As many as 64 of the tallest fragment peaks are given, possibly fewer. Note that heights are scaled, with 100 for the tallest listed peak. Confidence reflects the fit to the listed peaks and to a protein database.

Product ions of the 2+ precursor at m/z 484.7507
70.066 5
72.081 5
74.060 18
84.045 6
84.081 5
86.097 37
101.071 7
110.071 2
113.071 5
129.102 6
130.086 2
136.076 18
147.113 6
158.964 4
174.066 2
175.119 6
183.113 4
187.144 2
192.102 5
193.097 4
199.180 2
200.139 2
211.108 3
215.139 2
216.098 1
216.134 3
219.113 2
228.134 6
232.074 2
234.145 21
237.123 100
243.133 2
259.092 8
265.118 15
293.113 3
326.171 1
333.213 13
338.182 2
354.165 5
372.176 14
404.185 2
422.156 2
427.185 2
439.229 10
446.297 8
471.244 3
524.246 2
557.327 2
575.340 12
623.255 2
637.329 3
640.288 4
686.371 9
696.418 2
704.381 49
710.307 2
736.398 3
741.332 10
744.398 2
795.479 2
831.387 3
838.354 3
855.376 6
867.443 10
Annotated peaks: 147.113 -> y(1) +K | 234.145 -> y(2) +S | 333.213 -> y(3) +V | 446.297 -> y(4) +L | 575.340 -> y(5) +E | 704.381 -> y(6) +E | 867.443 -> y(7) +Y | 265.118 -> b(2) +TY | 129.102 -> y(1)-H2O | 130.086 -> y(1)-NH3 | 216.134 -> y(2)-H2O | 215.139 -> y(4)-NH3^2+ | 557.327 -> y(5)-H2O | 686.371 -> y(6)-H2O | 74.060 -> a(1) | 237.123 -> a(2) | 243.133 -> int(EL) | 259.092 -> int(EE) | 293.113 -> int(YE) | 354.165 -> int(EEL-H2O) | 372.176 -> int(EEL) | 422.156 -> int(YEE) | 471.244 -> int(EELV) | 72.081 -> imm(V) | 84.045 -> imm(E-H2O) | 84.081 -> imm(K-NH3) | 86.097 -> imm(L/I) | 136.076 -> imm(Y)
Best match: TYEELVSK, confident
Modified residues: none
Formula: C43H69N9O16
Error: +0.6 ppm
Explained intensity: 75%
Backbone bonds with an ion: 7 of 7
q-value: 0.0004
Protein: DUF373 family protein (NVIE_017130, A0A060HR39)
Neutral mass: 967.487 Da
Order not shown by the fragments: none

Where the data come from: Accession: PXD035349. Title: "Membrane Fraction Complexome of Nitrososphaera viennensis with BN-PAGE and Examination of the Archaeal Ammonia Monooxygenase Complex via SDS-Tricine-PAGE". Species: Nitrososphaera viennensis EN76. Sample conditions: strain: EN76; material: membrane fraction; medium: freshwater medium with ammonium chloride and pyruvate; setting: continuous bioreactor culture; extract: n-dodecyl-beta-D-maltoside solubilised membrane proteins, gel bands. The protein sample was treated with trypsin for digestion. For these measurements the instrument was Q Exactive HF. The software merged each recognised isotope cluster into one peak at charge 1.